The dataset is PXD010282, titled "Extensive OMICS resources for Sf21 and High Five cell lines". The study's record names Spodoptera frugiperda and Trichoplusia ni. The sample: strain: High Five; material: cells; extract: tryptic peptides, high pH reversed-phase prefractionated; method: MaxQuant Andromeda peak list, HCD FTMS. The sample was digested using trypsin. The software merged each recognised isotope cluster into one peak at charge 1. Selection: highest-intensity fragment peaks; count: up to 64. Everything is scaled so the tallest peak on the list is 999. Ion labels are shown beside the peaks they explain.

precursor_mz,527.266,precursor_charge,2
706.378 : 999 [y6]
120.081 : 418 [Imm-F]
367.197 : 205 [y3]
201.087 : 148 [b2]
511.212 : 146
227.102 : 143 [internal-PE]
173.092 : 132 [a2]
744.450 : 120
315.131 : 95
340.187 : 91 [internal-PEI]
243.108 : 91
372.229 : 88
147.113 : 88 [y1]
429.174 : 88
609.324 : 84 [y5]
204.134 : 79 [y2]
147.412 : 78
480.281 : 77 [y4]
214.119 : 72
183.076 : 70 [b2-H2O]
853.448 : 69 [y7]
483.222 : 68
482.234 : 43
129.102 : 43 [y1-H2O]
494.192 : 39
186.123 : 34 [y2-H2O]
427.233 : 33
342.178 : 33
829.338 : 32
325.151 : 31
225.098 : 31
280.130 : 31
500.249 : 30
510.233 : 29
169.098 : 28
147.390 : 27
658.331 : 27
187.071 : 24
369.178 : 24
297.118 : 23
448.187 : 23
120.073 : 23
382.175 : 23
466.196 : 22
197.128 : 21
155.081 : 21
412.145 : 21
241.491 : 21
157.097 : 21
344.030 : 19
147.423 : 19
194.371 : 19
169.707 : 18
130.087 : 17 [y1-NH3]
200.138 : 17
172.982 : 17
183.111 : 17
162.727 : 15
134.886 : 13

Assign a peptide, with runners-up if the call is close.
1. EAFPEIYGK	very high

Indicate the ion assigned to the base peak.
You are looking at y6 at m/z 706.378, which corresponds to the last 6 residues (PEIYGK), charge 1+.

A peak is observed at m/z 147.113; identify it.
m/z 147.113 is identified as y1, representing the last residue (K), charge 1+.

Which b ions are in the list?
b2.

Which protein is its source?
Delta(24)-sterol reductase (LOC113498100, A0A7E5VZP0, Trichoplusia ni), residues 492 to 500.